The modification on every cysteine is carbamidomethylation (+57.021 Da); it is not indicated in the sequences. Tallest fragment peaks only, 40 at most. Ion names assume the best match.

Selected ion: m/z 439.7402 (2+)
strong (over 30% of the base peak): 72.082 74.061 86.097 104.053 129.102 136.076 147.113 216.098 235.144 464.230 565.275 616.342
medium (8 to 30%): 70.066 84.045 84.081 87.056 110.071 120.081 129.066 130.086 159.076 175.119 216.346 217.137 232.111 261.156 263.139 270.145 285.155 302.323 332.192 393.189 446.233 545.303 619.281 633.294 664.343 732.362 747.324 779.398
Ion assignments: y_1 at 147.113; y_2 at 261.156; y_3 at 332.192; y_4 at 446.233; y_5 at 545.303; y_6 at 616.342; y_7 at 779.398; b_2 at 263.139; b_7 at 732.362; y_1-H2O at 129.102; y_1-NH3 at 130.086; a_2 at 235.144; internal AVN at 285.155; immonium V at 72.082; immonium K-NH3 at 84.081; immonium N at 87.056; immonium Y at 136.076
Peptide matches: {"VYAVNANK": "99%"}
PTMs: none; Stretches of unproven order: none
Likely also present: TNVTAMSR, 2+, precursor 440.22. Ions: y_1 at 175.119; b_2 at 216.098; y_3 at 393.189; y_4 at 464.230; y_5 at 565.275; y_6 at 664.343

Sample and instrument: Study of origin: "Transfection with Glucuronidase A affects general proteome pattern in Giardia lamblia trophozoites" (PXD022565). The biological source of the sample is Giardia duodenalis assemblage B. Sample details: strain: WBC6; material: trophozoites; genotype: wild type (untransfected); medium: modified TYI-S-33. Proteins were cut into peptides with trypsin. Acquired on Q Exactive HF with HCD.